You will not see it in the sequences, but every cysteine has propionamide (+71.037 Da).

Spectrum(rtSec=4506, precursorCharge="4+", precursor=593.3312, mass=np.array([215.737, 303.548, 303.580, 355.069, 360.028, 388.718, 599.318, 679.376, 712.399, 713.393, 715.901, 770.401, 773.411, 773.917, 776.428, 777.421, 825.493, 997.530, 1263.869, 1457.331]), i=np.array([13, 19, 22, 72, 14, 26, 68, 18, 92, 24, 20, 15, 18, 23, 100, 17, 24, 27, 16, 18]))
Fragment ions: 679.376 [y6] | 776.428 [y7] | 388.718 [y7++] | 715.901 [y13++] | 773.411 [y14++] | 599.318 [b5] | 712.399 [b6] | 997.530 [b9] | 773.917 [y14++ M+1]
Top candidate: IRAEELLDGIQDKIPSFQGLK
ID confidence: 0.90
Modifications: none
Precursor mass error: +0.1 ppm
Share of listed intensity explained: 61%
Cleavages seen: 7 of 20
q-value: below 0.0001
Taxon: Bos taurus
Measured neutral mass: 2369.296 Da
Stretches of unproven order: I1-E5, I10-I14, S16-K21

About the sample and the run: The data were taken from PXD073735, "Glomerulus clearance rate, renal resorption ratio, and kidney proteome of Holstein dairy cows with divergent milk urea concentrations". Organism: Bos taurus. Digested with trypsin. The measurements were made on Q Exactive HF.